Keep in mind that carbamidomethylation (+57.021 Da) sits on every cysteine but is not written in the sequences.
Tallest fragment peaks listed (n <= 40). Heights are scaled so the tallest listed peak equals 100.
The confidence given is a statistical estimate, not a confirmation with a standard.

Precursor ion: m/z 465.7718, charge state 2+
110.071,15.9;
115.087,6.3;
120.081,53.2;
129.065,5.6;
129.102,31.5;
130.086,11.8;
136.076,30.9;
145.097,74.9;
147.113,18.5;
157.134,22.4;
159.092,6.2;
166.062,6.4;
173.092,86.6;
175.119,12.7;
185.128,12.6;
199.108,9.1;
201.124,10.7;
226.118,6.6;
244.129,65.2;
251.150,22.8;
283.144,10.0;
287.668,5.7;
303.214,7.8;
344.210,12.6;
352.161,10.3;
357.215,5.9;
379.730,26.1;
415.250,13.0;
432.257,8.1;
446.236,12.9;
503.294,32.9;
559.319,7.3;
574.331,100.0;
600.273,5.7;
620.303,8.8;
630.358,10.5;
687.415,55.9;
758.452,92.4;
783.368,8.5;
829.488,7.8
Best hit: TAALAAERK
Probability: 0.99
Competing matches: none close
Chemical formula: C39H71N13O13
Calculated mass: 929.5294 Da
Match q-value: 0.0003
Measured neutral mass: 929.529 Da
Fragment matches: 574.33 = y5, 758.45 = y7, 173.09 = b2, 145.10 = a2, 244.13 = b3, 687.42 = y6, 503.29 = y4, 129.10 = y1-H2O, 379.73 = y7^2, 157.13 = internal-AL-CO, 147.11 = y1, 415.25 = y8^2, 185.13 = internal-AL, 344.21 = y6^2, 130.09 = y1-NH3, 432.26 = y3, 303.21 = y2, 829.49 = y8, 226.12 = b3-H2O, 357.22 = b4, 287.67 = y5^2

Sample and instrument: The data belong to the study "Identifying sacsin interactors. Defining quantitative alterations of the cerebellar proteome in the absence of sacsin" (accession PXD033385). Organisms in this study: Homo sapiens and Mus musculus. The digesting enzyme was trypsin. Which fragmentation method? HCD.